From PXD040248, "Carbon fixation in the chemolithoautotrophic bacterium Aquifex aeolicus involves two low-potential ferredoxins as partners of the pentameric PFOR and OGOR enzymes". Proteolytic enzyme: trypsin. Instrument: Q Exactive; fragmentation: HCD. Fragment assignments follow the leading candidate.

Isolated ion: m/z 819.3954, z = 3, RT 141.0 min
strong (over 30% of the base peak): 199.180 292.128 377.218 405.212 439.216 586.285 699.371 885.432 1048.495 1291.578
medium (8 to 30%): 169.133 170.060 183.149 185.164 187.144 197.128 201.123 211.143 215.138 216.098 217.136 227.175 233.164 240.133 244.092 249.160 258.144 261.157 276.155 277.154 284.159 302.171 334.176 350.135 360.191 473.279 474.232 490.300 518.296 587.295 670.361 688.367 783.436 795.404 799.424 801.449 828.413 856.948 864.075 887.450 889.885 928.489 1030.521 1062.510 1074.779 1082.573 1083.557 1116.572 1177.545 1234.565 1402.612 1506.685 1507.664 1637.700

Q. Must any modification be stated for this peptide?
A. None to report.

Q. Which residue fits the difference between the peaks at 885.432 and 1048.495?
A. Gap of 163.063 observed, consistent with residue mass 163.063 for tyrosine (Y).

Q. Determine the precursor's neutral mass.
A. Taking the proton mass 1.00728 off the m/z and then multiplying by 3 gives 2455.164 Da.

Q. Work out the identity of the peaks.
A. 276.155 y2, 439.216 y3, 586.285 y4, 699.371 y5, 828.413 y6, 885.432 y7, 1048.495 y8, 1177.545 y9, 1234.565 y10, 1291.578 y11, 1506.685 y13, 1637.700 y14, 292.128 b3, 405.212 b4, 518.296 b5, 258.144 y2-H2O, 1402.612 y12-NH3, 688.367 b7-H2O, 801.449 b8-H2O, 377.218 a4, 490.300 a5, 187.144 internal-TL-CO, 197.128 internal-TL-H2O, 199.180 internal-IL-CO, 201.123 internal-LS, 215.138 internal-TL, 216.098 internal-SQ, 227.175 internal-IL, 233.164 internal-IF-CO, 244.092 internal-GGE, 249.160 internal-YI-CO, 261.157 internal-IF, 277.154 internal-YI, 284.159 internal-LST-H2O, 302.171 internal-LST, 334.176 internal-GYI, 350.135 internal-GEY

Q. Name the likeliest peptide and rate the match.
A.
1) AGYILSTLMSQGGEYGEIFYEK [99%]

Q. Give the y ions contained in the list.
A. y2, y3, y4, y5, y6, y7, y8, y9, y10, y11, y13 and y14.

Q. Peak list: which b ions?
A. b3, b4 and b5.

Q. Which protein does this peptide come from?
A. TldD protein (tldD, O67819), residues 6 to 27.

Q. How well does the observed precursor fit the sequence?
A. Since the calculated m/z is 819.3945, the error works out to +1.1 ppm.